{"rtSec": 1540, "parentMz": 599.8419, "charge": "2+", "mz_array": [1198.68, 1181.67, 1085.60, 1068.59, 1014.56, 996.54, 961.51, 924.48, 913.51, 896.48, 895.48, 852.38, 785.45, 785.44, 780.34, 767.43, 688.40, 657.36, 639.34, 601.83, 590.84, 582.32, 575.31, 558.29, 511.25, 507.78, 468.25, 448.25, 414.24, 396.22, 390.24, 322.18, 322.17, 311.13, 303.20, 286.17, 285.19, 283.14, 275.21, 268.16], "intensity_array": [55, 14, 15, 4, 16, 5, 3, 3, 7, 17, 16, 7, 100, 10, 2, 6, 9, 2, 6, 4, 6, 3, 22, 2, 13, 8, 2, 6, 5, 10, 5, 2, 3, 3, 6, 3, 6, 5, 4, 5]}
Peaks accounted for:
| m/z | ion |
|---|---|
| 275.21 | y2 |
| 390.24 | y3 |
| 575.31 | y5 |
| 688.40 | y6 |
| 785.45 | y7 |
| 913.51 | y8 |
| 1014.56 | y9 |
| 507.78 | y9++ |
| 1085.60 | y10 |
| 286.17 | b3 |
| 414.24 | b4 |
| 924.48 | b9 |
| 558.29 | y5-NH3 |
| 767.43 | y7-H2O |
| 895.48 | y8-H2O |
| 896.48 | y8-NH3 |
| 448.25 | y8-H2O++ |
| 996.54 | y9-H2O |
| 1068.59 | y10-NH3 |
| 268.16 | b3-H2O |
| 396.22 | b4-H2O |
| 590.84 | parent-H2O++ |
| 1198.68 | parent |
| 511.25 | int PIGQD |
Putative peptide: LATQPIGQDKK 99%
Modifications: none
Chemical formula: C52H91N15O17
Theoretical neutral mass: 1197.6717 Da
Error: -2.1 ppm
Intensity explained: 81%
Backbone bonds with an ion: 8 of 10
Species: Caulobacter vibrioides
Termini: one end was not made by the enzyme
Residues whose order the peaks leave open: G7-Q8

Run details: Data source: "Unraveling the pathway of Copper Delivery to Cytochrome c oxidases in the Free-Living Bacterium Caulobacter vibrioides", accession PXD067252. Sampled organism(s): Caulobacter vibrioides NA1000. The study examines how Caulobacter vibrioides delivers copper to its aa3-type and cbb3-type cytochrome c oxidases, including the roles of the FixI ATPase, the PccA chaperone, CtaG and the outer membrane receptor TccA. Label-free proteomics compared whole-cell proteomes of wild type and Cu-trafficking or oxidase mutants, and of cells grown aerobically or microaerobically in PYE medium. Experimental condition: strain: NA1000; material: whole cells. The protease here was trypsin. MS instrument: timsTOF Pro.